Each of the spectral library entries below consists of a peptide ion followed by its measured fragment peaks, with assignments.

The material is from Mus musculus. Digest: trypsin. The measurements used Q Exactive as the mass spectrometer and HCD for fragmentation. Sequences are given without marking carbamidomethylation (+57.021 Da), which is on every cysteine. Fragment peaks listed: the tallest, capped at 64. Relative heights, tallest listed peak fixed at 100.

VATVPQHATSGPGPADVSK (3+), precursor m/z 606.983
129.103 4 y1-H2O
143.119 17 a2
147.113 2 y1
150.711 1
155.118 2
171.113 23 b2
173.129 21 internal-TV-CO
175.119 2
201.125 7 internal-TV
209.104 2 internal-HA
226.120 12 internal-PQ
226.156 3
234.146 10 y2
239.096 2
254.151 23 b3-H2O
272.162 13 b3
308.198 2
325.225 12
333.216 8 y3
353.220 11 b4-H2O
363.180 7 internal-PQH
365.157 3
385.707 12 y8^2
434.218 4 internal-PQHA
448.241 3 y4
517.254 4
558.760 4
603.308 4 y13-H2O^2
612.306 22 y13^2
616.334 11 y6
673.349 3 y7
679.316 3
681.330 8
707.347 10
715.858 12 y15-H2O^2
724.863 100 y15^2
770.403 15 y8
774.397 12 y16^2
824.917 11 y17^2
827.426 8 y9
860.434 14 y18^2
861.456 3
914.461 12 y10
1015.497 17 y11
1086.537 18 y12
1087.558 8
1116.504 4
1215.554 3
1223.610 12 y13
1448.722 4 y15
Confidence: firm

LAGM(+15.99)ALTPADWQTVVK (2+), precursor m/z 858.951
129.102 6 y1-H2O
130.065 4
130.086 4 y1-NH3
136.076 13
147.113 7 y1
156.077 5
159.092 14 imm W
185.128 4 b2
205.064 7 internal-GM(+15.99)
228.135 5
242.150 14 b3
246.181 5 y2
249.123 5
276.101 18 internal-AGM(+15.99)
279.134 5
283.140 8
285.133 5
297.192 4
299.172 6
304.096 5
344.162 4
347.138 11 internal-AGM(+15.99)A
361.189 4 a4
368.230 5
385.180 5
389.185 15 b4
396.225 16 b5-CH4SO
415.202 9
432.228 15 a5
446.300 7 y4
460.223 17 b5
497.270 6
509.307 15 b6-CH4SO
543.258 15
545.315 7 a6
561.269 5
573.309 7 b6
592.348 5
598.260 10 internal-PADWQ
610.354 9 b7-CH4SO
633.293 10
656.346 7 b7-H2O
674.354 5 b7
681.298 9
699.307 7 internal-PADWQT
732.358 6
760.434 12 y6
769.393 5
780.367 9
798.379 5
875.463 7 y7
881.419 5
890.433 6
897.442 7
899.435 6
911.313 6
962.496 5
994.462 9
1019.467 4
1043.552 100 y9
1100.557 5
1144.599 49 y10
1257.681 18 y11
1328.725 12 y12
Confidence: firm

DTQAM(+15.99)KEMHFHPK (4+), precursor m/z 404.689
120.081 12 imm F
126.055 12
129.066 6
129.103 81 y1-H2O
130.086 8 y1-NH3
136.076 6
144.066 59
147.113 16 y1
149.024 6
171.077 12
189.088 49 a2
199.072 12 b2-H2O
226.156 41 y2-H2O
244.166 100 y2
257.140 8
269.109 10
285.135 13
299.062 7
346.667 10
381.227 10 y3
398.701 26 y6^2
424.542 35 y10^3
440.220 58
440.882 11
456.280 9
461.225 35
461.551 65
474.881 9
528.293 37 y4
538.246 15
568.786 10
570.245 13
587.263 13
636.304 14 y10^2
729.699 9
Confidence: good
Runners-up: DTQAMKEM(+15.99)HFHPK: speculative